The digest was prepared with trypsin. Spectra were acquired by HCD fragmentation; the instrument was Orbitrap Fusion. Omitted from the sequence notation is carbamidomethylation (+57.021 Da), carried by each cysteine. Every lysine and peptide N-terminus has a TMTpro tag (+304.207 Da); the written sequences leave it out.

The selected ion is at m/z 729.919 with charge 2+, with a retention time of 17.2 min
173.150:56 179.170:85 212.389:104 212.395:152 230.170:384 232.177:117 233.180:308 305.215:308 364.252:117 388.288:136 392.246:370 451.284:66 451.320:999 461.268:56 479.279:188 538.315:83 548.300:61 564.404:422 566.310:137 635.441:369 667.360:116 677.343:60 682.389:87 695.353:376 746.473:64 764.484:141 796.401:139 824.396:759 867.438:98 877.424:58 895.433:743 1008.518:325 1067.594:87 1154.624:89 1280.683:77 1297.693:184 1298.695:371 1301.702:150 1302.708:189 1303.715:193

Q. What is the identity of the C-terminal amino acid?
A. Lysine, symbol K.

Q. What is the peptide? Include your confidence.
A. SSSEEALK
ID confidence: almost certain

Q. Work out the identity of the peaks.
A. cleaved tag = 305.215 | a1 = 364.252 | b1 = 392.246 | a2 = 451.284 | y1 = 451.320 | b2-H2O = 461.268 | b2 = 479.279 | a3 = 538.315 | b3-H2O = 548.300 | y2 = 564.404 | b3 = 566.310 | y3 = 635.441 | a4 = 667.360 | b4-H2O = 677.343 | b4 = 695.353 | y4-H2O = 746.473 | y4 = 764.484 | a5 = 796.401 | b5 = 824.396 | a6 = 867.438 | b6-H2O = 877.424 | b6 = 895.433 | b7 = 1008.518 | y7 = 1067.594

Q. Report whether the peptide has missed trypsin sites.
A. Count: 0.